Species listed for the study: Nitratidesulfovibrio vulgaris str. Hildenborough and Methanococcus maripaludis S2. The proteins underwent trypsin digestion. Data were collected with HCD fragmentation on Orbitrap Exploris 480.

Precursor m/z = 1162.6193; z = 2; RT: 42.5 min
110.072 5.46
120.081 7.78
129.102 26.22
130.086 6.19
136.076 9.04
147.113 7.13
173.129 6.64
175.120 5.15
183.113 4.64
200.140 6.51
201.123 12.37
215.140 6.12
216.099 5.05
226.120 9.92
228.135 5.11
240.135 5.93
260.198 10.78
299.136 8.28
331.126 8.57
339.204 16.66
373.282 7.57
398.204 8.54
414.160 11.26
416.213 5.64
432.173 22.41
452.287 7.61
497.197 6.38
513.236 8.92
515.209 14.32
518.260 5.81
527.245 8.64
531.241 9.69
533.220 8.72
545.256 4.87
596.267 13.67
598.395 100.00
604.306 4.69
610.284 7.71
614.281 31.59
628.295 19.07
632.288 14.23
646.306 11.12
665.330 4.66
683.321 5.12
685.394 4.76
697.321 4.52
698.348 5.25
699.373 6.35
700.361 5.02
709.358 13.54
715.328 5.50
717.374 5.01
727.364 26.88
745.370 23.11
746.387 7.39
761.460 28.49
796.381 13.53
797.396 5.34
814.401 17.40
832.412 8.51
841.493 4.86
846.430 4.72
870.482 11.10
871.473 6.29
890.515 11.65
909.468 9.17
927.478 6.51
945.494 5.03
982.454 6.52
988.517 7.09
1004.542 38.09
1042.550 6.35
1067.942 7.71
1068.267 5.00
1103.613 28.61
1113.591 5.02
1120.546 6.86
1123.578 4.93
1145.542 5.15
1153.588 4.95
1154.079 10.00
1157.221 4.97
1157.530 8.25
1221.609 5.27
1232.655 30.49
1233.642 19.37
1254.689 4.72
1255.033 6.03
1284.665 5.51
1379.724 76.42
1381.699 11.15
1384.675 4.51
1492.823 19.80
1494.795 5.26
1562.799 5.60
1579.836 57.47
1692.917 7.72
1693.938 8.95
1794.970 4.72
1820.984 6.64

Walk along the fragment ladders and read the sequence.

For the precursor at m/z 1162.6193 in charge state 2+, the neutral mass is 2323.224 Da.

Reading the y ions from the C-terminus, with water plus a proton (19.018) as the start:
y1 147.113: +128.095 = K
y2 260.198: +113.085 = L/I
y3 373.282: +113.084 = L/I
y5 598.395: +225.113 = a mass that would fit P + Q
y6 761.460: +163.065 = Y
y7 890.515: +129.055 = E
y8 1004.542: +114.027 = N
y9 1103.613: +99.071 = V
y10 1232.655: +129.042 = E
y11 1379.724: +147.069 = F
y12 1492.823: +113.099 = L/I
y13 1579.836: +87.013 = S
y14 1692.917: +113.081 = L/I
Going from the last y ion to the whole peptide (MH+): 631.31 = residues left unassigned

Reading the b ions from the N-terminus, with a proton (1.007) as the start:
b2 201.123: +200.116 = a mass that would fit L/I + S, or T + V
b ion 416.213: +215.090 = a mass that would fit N + T, or Q + S
b ion 531.241: +115.028 = D
b ion 632.288: +101.047 = T
b ion 745.370: +113.082 = L/I
b ion 832.412: +87.042 = S
b ion 945.494: +113.082 = L/I
b ion 1221.609: +276.115 = a mass that would fit E + F

The steps fix (200.116 Da)(215.090 Da)DTLSLFEVNEY(225.113 Da)LLK, where a mass stands for residues that they leave open. Any L could be I.

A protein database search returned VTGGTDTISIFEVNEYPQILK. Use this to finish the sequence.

VT weighs 200.116, for the gap of 200.116.
GGT weighs 215.091, for the gap of 215.090.
PQ weighs 225.111, for the gap of 225.113.
Its calculated mass is 2323.195 Da, and the precursor gives 2323.224.

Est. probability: 0.90
Fragment matches: 147.113 y1 | 260.198 y2 | 373.282 y3 | 598.395 y5 | 761.460 y6 | 890.515 y7 | 1004.542 y8 | 1103.613 y9 | 1232.655 y10 | 1379.724 y11 | 1492.823 y12 | 1579.836 y13 | 1692.917 y14 | 201.123 b2 | 416.213 b5 | 531.241 b6 | 632.288 b7 | 745.370 b8 | 832.412 b9 | 945.494 b10 | 1221.609 b12 | 129.102 y1-H2O | 130.086 y1-NH3 | 1562.799 y13-NH3 | 183.113 b2-H2O | 240.135 b3-H2O | 398.204 b5-H2O | 513.236 b6-H2O | 614.281 b7-H2O | 727.364 b8-H2O | 814.401 b9-H2O | 927.478 b10-H2O | 173.129 a2 | 1153.588 prec-H2O++ | 1154.079 prec-NH3++ | 215.140 int TI | 216.099 int TGG | 226.120 int PQ | 331.126 int GGTD | 339.204 int PQI | 452.287 int PQIL | 120.081 imm. F | 136.076 imm. Y